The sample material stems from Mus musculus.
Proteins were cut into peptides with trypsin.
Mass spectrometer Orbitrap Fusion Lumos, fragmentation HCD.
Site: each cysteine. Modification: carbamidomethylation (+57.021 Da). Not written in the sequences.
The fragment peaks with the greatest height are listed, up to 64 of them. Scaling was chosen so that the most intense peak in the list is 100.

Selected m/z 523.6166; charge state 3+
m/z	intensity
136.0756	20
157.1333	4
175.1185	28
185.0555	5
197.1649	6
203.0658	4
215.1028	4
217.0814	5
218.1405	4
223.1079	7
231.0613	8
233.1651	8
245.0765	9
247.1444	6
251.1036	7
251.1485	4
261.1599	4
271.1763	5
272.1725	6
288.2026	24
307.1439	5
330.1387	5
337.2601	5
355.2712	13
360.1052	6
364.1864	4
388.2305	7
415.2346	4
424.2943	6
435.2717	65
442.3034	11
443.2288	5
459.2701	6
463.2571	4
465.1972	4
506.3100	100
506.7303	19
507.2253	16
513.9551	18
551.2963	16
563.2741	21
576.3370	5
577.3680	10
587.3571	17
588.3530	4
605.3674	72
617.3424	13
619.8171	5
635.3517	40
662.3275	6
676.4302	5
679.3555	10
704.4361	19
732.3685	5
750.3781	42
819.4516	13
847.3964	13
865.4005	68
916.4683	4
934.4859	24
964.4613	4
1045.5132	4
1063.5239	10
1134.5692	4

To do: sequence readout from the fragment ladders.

The neutral mass calculated from the precursor m/z 523.6166 and charge 3+ is 1567.828 Da.

y ladder, starting at 19.018 for water plus a proton, read from the C-terminus:
y1 175.1185: +156.1007 = R
y2 288.2026: +113.0841 = L/I
y3 435.2717: +147.0691 = F
y4 506.3100: +71.0383 = A
y5 635.3517: +129.0417 = E
y6 750.3781: +115.0264 = D
y7 865.4005: +115.0224 = D
y8 964.4613: +99.0608 = V
The whole peptide (MH+) lies 604.37 above the last y ion, matching a gap that this step does not resolve

Take a proton (1.007) as the start and read the b series from the N-terminus:
b 355.2712: +354.2639 = a gap that this step does not resolve
b 442.3034: +87.0322 = S
b 605.3674: +163.0640 = Y
b 704.4361: +99.0687 = V
b 819.4516: +115.0155 = D
b 934.4859: +115.0343 = D
b 1063.5239: +129.0380 = E
b 1134.5692: +71.0453 = A
End of the b ladder to MH+ - H2O: 416.26 = a gap that this step does not resolve

Combined: [354.2639]SYVDDEAFLR. These steps give only the mass of each gap. L stands for leucine or isoleucine, which have the same mass.

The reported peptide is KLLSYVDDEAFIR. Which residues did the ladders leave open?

354.2639 = KLL (calculated 354.263)
The whole peptide comes to 1567.825 Da, against 1567.828 measured.

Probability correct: 99%
Identified fragments: y1 (175.1185), y2 (288.2026), y3 (435.2717), y3++ (218.1405), y4 (506.3100), y5 (635.3517), y6 (750.3781), y7 (865.4005), y8 (964.4613), b3 (355.2712), b4 (442.3034), b5 (605.3674), b6 (704.4361), b7 (819.4516), b8 (934.4859), b9 (1063.5239), b10 (1134.5692), y2-NH3 (271.1763), y5-H2O (617.3424), y6-H2O (732.3685), y7-H2O (847.3964), b3-H2O (337.2601), b4-H2O (424.2943), b5-H2O (587.3571), b8-H2O (916.4683), b9-H2O (1045.5132), a5 (577.3680), int DD-CO (203.0658), int VD (215.1028), int DE-CO (217.0814), int SY-CO (223.1079), int DD (231.0613), int FI-CO (233.1651), int DE (245.0765), int SY (251.1036), int FI (261.1599), int DDE (360.1052), int LSY (364.1864), int LSYV (463.2571), int SYVD (465.1972), imm. Y (136.0756)